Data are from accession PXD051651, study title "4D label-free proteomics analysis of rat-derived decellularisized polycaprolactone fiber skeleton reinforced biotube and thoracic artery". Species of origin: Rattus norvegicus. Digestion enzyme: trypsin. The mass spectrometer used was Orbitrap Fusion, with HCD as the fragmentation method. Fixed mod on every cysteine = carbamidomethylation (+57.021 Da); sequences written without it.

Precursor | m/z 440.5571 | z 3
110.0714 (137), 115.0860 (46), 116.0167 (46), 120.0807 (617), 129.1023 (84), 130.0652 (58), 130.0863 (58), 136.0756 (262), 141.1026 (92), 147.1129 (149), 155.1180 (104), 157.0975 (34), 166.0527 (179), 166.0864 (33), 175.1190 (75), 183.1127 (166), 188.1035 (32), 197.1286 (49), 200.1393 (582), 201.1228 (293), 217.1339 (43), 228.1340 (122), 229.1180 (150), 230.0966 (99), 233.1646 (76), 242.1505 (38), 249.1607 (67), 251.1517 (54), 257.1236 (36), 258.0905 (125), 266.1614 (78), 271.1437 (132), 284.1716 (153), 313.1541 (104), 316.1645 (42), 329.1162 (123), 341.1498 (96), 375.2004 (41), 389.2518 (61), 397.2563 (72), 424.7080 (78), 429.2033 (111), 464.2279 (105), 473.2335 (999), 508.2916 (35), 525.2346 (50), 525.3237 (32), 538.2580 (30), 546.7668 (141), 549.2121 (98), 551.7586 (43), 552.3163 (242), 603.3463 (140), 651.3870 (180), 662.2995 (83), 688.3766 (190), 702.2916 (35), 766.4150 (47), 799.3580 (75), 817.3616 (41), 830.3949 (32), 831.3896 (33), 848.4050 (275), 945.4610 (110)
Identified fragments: 110.0714 -> H immonium, 120.0807 -> F immonium, 129.1023 -> y(1)-18, 130.0863 -> y(1)-17, 136.0756 -> Y immonium, 147.1129 -> y(1), 200.1393 -> a(2), 228.1340 -> b(2), 230.0966 -> int. PC-28, 242.1505 -> int. QI, 251.1517 -> int. IH, 258.0905 -> int. PC, 266.1614 -> y(2)-18, 284.1716 -> y(2), 375.2004 -> b(3), 397.2563 -> y(3), 424.7080 -> y(6)^2, 473.2335 -> y(7)^2, 508.2916 -> y(4)-17, 538.2580 -> y(8)-17^2, 546.7668 -> y(8)^2, 549.2121 -> int. PCYQ, 662.2995 -> int. PCYQI, 688.3766 -> y(5), 799.3580 -> int. PCYQIH, 848.4050 -> y(6), 945.4610 -> y(7)
Top hit: NLFPCYQIHK, probability 0.99
Modified residues: only the fixed ones
Precursor error: +0.2 ppm
Bonds covered: 7 of 9
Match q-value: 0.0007